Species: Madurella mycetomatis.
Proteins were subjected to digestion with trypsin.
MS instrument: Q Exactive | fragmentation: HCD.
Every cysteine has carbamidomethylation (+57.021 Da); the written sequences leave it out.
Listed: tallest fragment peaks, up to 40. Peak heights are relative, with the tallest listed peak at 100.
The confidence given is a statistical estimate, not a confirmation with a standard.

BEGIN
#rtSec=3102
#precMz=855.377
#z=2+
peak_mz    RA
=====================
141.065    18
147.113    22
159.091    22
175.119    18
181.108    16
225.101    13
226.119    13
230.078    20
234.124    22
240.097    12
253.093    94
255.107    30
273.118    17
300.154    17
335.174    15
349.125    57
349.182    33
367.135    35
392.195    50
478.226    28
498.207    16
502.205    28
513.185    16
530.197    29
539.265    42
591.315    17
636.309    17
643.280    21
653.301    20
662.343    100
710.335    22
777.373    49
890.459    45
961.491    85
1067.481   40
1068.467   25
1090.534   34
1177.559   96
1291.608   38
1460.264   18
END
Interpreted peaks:
y1	147.113
y3	335.174
y4	392.195
y5	539.265
y6	653.301
y7	710.335
y10	1067.481
b2	253.093
b3	367.135
b4	530.197
b5	643.280
b3-H2O	349.125
a2	225.101
a4	502.205
imm(W)	159.091
Match: HDNYLGNWGNFGGMK (0.99)
Mods: none | Elemental formula: C76H104N22O22S | Calculated monoisotopic mass: 1708.7416 Da | Intensity explained: 39% | Bonds covered: 10 of 14 | Taxon: Madurella mycetomatis | Precursor neutral mass: 1708.739 Da